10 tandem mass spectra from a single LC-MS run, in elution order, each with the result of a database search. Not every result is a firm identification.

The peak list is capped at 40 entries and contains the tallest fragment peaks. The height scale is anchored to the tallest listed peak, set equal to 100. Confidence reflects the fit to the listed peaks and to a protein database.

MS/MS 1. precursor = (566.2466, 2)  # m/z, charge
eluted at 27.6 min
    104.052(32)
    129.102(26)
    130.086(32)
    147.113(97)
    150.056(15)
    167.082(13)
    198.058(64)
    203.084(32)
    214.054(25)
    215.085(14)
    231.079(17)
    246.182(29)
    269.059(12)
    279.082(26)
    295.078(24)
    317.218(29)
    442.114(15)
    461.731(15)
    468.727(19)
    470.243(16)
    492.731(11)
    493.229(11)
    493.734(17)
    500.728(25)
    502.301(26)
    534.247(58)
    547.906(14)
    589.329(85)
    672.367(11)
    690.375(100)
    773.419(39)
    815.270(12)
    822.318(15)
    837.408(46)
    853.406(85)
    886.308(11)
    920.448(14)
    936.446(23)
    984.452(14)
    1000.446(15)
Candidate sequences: {"M[Oxidation]MM[Dioxidation]TSGQAVK": "55%", "MM[Oxidation]M[Dioxidation]TSGQAVK": "35%"}
The peaks do not settle the modification site.
Peak labels (best match):
y1	147.11
y2	246.18
y3	317.22
y5	502.30
y6	589.33
y7	690.38
y8	853.41
y9	984.45
y9^2	492.73
b2	279.08
b3	442.11
b7	815.27
b8	886.31
y1-H2O	129.10
y1-NH3	130.09
y7-H2O	672.37
b2-CH4SO	215.09
precursor-CH4SO^2	534.25
int MM[Dioxidation]	295.08
imm(M)	104.05
y9^2+i	493.23

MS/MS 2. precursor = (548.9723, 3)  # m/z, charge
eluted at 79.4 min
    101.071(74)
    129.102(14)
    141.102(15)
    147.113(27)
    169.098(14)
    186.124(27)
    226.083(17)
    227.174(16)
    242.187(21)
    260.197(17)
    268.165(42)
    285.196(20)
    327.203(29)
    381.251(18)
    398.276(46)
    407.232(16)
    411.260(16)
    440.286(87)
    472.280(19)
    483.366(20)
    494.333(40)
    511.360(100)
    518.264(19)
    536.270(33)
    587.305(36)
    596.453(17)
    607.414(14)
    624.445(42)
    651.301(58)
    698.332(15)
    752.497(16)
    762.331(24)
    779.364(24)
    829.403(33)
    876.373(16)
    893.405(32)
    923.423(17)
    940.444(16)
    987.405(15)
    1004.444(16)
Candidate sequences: {"VK[Carbamidomethyl]LLIQNQDEM[Oxidation]LK": "30%", "[Carbamidomethyl]-VKLLIQNQDEM[Oxidation]LK": "20%", "[Carbamidomethyl]-VKILIQNQDEM[Oxidation]IK": "20%", "something else": "30%"}
Peak labels (best match):
y1	147.11
y2	260.20
y3	407.23
y4	536.27
y5	651.30
y6	779.36
y7	893.41
b2	285.20
b3	398.28
b4	511.36
b5	624.45
b6	752.50
y1-H2O	129.10
y2-H2O	242.19
y4-CH4SO	472.28
y4-H2O	518.26
y5-CH4SO	587.31
y6-NH3	762.33
y7-CH4SO	829.40
y7-NH3	876.37
y8-NH3	1004.44
b2-NH3	268.17
b3-NH3	381.25
b4-NH3	494.33
b5-NH3	607.41
a4	483.37
a5	596.45
int LL	227.17
imm(Q)	101.07

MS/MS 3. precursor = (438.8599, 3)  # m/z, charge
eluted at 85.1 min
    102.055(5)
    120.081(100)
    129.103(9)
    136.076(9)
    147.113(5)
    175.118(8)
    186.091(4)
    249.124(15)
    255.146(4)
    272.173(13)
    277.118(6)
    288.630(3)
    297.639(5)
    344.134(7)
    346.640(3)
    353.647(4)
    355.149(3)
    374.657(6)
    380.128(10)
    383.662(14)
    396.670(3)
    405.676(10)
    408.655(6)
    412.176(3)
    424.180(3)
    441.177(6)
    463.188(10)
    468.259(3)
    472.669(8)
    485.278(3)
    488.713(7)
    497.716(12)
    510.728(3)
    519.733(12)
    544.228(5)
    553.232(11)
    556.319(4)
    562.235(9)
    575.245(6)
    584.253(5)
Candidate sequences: {"FEIDTDANVPR, carrying a calcium ion in place of two protons (+37.947 Da) at an undetermined site": "90%"}
Peak labels:
y1	175.12
y2	272.17
y4	485.28
y5	556.32
y6^2	355.15
y7^2	405.68
y8^2	463.19
y9^2	519.73
y10^2	584.25
b2	277.12
y2-NH3	255.15
y4-NH3	468.26
y6-NH3^2	346.64
y7-H2O^2	396.67
y9-H2O^2	510.73
y10-H2O^2	575.25
a2	249.12
imm(E)	102.06
imm(F)	120.08

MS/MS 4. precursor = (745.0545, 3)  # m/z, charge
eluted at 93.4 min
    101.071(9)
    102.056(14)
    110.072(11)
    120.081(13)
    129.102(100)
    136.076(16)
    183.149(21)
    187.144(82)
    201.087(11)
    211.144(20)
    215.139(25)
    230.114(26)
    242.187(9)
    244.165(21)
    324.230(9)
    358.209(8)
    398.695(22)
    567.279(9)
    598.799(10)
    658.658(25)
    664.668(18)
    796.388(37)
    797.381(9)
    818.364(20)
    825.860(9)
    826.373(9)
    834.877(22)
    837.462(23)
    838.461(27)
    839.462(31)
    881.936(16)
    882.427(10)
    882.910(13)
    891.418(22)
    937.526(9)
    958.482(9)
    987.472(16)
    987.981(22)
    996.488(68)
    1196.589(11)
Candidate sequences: {"KIPLLGPTLEDHTPPEDKPN, carrying a sodium ion in place of a proton (+21.982 Da) at an undetermined site": "40%", "something else": "60%"}
Peak labels:
y2	230.11
y3	358.21
y7	796.39
y7^2	398.70
y15^2	834.88
y16^2	891.42
y18^2	996.49
b2	242.19
y16-NH3^2	882.91
y18-NH3^2	987.98
int IPL	324.23
int PPEDK	567.28
imm(E)	102.06
imm(H)	110.07

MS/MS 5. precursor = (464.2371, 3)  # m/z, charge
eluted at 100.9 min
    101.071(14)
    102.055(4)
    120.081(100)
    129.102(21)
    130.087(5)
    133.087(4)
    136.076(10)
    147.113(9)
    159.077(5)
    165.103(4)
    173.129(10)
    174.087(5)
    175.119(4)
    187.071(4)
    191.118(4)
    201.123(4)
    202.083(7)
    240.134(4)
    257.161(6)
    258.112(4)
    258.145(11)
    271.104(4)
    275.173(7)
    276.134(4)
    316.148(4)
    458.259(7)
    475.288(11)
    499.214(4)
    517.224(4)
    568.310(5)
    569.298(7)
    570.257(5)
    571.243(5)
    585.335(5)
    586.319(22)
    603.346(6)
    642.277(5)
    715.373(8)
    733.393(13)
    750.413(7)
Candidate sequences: {"NSSID[Dehydrated]AAFQSLQK": "60%", "NSS[Dehydrated]IDAAFQSLQK": "25%", "something else": "15%"}
The peaks do not settle the modification site.
Peak labels (best match):
y1	147.11
y2	275.17
y4	475.29
y5	603.35
y6	750.41
b2	202.08
b5	499.21
b6	570.26
y1-H2O	129.10
y1-NH3	130.09
y2-H2O	257.16
y2-NH3	258.15
y4-NH3	458.26
y5-H2O	585.34
y5-NH3	586.32
y6-NH3	733.39
b3-H2O	271.10
a2	174.09
int SI-CO	173.13
int SI	201.12
int FQ	276.13
imm(Q)	101.07
imm(F)	120.08

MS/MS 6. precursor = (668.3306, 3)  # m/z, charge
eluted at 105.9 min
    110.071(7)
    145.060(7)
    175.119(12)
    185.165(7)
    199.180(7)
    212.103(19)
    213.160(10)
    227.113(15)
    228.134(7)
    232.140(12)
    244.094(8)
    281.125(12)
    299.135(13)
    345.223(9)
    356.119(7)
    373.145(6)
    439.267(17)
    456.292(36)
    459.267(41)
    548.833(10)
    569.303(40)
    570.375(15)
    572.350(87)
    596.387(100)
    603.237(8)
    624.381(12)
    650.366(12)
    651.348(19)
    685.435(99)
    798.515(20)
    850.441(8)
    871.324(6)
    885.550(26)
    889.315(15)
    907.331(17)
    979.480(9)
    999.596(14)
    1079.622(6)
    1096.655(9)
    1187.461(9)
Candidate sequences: {"SGGGNSESSGSPNSLLLNIGR": "99%"}
Calculated mass: 2001.9716 Da
Peak labels:
y1	175.12
y2	232.14
y3	345.22
y4	459.27
y5	572.35
y6	685.44
y7	798.52
y8	885.55
y9	999.60
y10	1096.66
b2	145.06
b5	373.15
b11	907.33
y10-NH3	1079.62
b5-NH3	356.12
b14-H2O	1187.46
int PN	212.10
int LN	228.13
int SPN-H2O	281.13
int SPN	299.14

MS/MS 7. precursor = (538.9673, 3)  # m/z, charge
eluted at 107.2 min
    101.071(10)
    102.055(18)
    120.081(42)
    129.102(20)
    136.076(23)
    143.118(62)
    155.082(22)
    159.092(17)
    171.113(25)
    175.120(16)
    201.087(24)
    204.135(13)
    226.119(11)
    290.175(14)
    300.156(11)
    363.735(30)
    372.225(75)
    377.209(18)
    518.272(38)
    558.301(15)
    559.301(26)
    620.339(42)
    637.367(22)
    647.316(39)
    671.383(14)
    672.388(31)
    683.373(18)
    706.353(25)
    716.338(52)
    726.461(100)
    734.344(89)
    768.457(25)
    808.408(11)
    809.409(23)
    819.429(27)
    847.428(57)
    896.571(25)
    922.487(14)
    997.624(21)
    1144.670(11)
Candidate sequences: {"RFVDESLLST[Dehydrated]LPAGK": "20%", "RFVDESLLS[Dehydrated]TLPAGK": "15%", "something else": "65%"}
The peaks do not settle the modification site.
Peak labels (best match):
y2	204.14
y4	372.23
y8	768.46
b4	518.27
b5	647.32
b6	734.34
b7	847.43
y1-H2O	129.10
y7-H2O	637.37
b6-H2O	716.34
a6	706.35
int PAG	226.12
imm(E)	102.06
imm(F)	120.08

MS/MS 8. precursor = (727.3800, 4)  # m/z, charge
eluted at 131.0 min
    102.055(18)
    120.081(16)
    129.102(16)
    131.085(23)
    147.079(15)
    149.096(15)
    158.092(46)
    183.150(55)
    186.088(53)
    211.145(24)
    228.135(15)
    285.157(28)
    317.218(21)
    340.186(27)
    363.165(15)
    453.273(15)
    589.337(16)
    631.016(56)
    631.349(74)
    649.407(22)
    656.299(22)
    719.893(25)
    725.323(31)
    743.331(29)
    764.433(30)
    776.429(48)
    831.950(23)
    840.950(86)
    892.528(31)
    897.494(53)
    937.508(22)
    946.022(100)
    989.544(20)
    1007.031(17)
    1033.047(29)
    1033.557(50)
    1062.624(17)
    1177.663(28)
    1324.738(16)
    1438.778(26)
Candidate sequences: {"NAVQNESVSSPIELNFDAVKDFK[Carbamidomethyl]LGK": "70%", "something else": "30%"}
Peak labels:
y3	317.22
y5	649.41
y6	764.43
y7	892.53
y9	1062.62
y10	1177.66
y10^2	589.34
y11	1324.74
y12	1438.78
y12^2	719.89
y13^2	776.43
y14^2	840.95
y15^2	897.49
y16^2	946.02
y16^3	631.02
y17^2	989.54
y18^2	1033.05
b2	186.09
b3	285.16
b6	656.30
b7	743.33
y1-H2O	129.10
y14-H2O^2	831.95
y16-NH3^2	937.51
b7-H2O	725.32
a2	158.09
int PI-CO	183.15
int PI	211.15
int VQ	228.14
int PIE	340.19
int PIEL	453.27
imm(E)	102.06
imm(F)	120.08
y16^3+i	631.35
y18^2+i	1033.56

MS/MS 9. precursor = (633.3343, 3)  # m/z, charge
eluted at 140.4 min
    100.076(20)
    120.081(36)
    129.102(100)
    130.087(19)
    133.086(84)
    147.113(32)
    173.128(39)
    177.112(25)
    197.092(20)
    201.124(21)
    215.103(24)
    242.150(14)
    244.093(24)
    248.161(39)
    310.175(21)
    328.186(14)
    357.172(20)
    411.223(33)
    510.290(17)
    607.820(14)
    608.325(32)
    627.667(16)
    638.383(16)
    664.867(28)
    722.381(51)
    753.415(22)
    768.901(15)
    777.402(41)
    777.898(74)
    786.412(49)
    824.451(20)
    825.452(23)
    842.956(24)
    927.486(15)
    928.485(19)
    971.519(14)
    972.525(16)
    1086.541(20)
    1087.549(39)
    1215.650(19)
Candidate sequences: {"[Formyl]-VSLQDIKDFADKVYTK": "85%", "something else": "15%"}
Calculated mass: 1896.9833 Da
Peak labels:
y1	147.11
y2	248.16
y3	411.22
y4	510.29
y5	638.38
y6	753.42
y7	824.45
y8	971.52
y9	1086.54
y10^2	607.82
b2	215.10
b3	328.19
b8	927.49
y1-H2O	129.10
y1-NH3	130.09
y13-NH3^2	777.40
b2-H2O	197.09
b3-H2O	310.18
a1	100.08
precursor-NH3^3	627.67
imm(F)	120.08
y13-NH3^2+i	777.90
y8+i	972.53

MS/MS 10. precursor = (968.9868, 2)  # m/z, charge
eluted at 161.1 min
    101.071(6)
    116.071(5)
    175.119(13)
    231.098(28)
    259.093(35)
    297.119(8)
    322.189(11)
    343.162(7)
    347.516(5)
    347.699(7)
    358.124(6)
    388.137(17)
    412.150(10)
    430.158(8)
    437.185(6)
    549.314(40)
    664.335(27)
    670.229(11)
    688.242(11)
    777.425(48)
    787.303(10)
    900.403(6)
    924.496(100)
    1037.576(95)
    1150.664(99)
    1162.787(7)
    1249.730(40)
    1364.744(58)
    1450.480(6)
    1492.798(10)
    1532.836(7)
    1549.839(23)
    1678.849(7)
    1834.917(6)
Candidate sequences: unknown

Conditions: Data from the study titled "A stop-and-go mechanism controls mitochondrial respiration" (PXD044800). The sample analysed here came from Saccharomyces cerevisiae. Conditions of this sample: material: mitochondria. Enzymatic digestion was performed using trypsin. Note that the instrument was Orbitrap Exploris 480.